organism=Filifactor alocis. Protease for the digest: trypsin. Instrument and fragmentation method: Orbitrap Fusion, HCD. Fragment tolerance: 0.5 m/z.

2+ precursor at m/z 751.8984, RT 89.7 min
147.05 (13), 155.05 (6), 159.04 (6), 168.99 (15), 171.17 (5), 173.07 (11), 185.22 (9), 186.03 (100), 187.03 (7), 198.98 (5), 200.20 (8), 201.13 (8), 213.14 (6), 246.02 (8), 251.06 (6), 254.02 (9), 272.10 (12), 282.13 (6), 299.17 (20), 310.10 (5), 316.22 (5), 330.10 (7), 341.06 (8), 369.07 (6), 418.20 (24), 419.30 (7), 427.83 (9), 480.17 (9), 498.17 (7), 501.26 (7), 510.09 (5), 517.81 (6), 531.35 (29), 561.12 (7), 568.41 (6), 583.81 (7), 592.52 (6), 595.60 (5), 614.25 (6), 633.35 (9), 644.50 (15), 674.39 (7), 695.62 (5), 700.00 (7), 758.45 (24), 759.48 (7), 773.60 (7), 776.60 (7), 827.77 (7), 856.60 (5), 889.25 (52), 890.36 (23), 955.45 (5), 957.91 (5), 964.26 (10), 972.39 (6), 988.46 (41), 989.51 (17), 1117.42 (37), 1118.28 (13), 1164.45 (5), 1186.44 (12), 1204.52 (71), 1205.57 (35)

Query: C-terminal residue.
Residue: lysine (K).

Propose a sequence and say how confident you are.
ANISEVMNIIGDVK
Confidence: firm

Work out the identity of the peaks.
186.03 b2
1204.52 y11
889.25 y8
988.46 y9
1117.42 y10
1205.57 y11 isotope
531.35 y5
758.45 y7
418.20 y4
890.36 y8 isotope
299.17 b3
989.51 y9 isotope
168.99 b2-NH3
644.50 y6
1118.28 y10 isotope
147.05 y1
1186.44 y11-H2O
246.02 y2
419.30 y4 isotope
498.17 b5-NH3
759.48 y7 isotope
282.13 b3-NH3
369.07 b4-NH3
614.25 b6
972.39 b9
955.45 b9-NH3

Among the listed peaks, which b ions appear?
b2, b3, b6 and b9.

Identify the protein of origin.
Ribose-phosphate pyrophosphokinase (prs, D6GSL8), residues 201 to 214.

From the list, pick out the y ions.
y1, y2, y4, y5, y6, y7, y8, y9, y10 and y11.